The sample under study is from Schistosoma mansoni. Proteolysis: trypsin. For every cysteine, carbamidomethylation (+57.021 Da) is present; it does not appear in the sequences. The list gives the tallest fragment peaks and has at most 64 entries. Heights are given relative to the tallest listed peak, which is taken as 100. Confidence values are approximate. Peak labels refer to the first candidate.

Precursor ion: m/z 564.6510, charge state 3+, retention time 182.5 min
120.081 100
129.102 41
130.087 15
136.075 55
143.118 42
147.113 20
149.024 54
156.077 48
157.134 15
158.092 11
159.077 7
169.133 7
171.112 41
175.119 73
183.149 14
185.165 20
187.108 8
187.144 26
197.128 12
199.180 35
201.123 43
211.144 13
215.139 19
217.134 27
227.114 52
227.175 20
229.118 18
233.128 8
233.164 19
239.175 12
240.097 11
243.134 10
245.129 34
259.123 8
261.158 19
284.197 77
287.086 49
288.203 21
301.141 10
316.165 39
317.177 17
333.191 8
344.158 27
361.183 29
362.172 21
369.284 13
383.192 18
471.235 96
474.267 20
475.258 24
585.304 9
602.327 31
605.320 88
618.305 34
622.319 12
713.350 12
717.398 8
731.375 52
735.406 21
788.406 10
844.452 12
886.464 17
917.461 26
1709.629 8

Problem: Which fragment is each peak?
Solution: y1 175.12, y3 361.18, y4 474.27, y5 602.33, y7 844.45, b2 211.14, b4 475.26, b6 735.41, y1-NH3 158.09, y3-NH3 344.16, y5-NH3 585.30, y6-H2O 713.35, b6-H2O 717.40, a2 183.15, internal PYT 362.17, internal PYTIF 622.32, Imm-F 120.08, Imm-Y 136.08

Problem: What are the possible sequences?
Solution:
1. IPYTIFIIEQIGER [0.99]

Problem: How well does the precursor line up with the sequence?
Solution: The error is +1.0 ppm, given a calculated m/z of 564.6504.